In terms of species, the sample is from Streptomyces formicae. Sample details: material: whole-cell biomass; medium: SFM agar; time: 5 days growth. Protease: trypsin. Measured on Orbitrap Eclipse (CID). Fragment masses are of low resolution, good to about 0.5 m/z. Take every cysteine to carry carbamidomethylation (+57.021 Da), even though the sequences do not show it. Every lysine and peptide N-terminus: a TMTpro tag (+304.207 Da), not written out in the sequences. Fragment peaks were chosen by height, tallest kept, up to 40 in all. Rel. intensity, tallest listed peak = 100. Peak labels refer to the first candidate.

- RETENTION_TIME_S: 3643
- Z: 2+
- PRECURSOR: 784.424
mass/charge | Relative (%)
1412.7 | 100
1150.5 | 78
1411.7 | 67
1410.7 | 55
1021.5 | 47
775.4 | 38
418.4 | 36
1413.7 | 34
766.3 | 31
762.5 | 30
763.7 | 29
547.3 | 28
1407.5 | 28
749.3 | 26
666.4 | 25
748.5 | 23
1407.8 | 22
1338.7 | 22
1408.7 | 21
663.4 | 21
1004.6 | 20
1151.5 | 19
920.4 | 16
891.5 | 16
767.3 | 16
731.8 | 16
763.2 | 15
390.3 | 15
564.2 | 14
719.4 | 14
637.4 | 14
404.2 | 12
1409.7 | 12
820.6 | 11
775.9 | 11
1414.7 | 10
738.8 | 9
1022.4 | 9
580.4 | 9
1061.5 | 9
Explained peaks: 564.2 is y5 | 748.5 is y7 +AL | 920.4 is y9 +AT | 1021.5 is y10 +T | 1150.5 is y11 +E | 418.4 is b1 +I | 547.3 is b2 +E | 719.4 is b4 +TA | 820.6 is b5 +T | 891.5 is b6 +A | 1004.6 is b7 +L | 1061.5 is b8 +G | 390.3 is a1 | 775.4 is precursor-H2O(2+) | 1022.4 is y10 iso1 | 1151.5 is y11 iso1
Sequence: IETATALGCATR (99%)
PTMs: only the fixed ones
Elemental formula: C59[13C]7H115N17[15N]2O22S
Calculated mass: 1566.8360 Da
Share of listed intensity explained: 38%
Bond coverage: 8 of 11
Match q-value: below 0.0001
Organism: Streptomyces formicae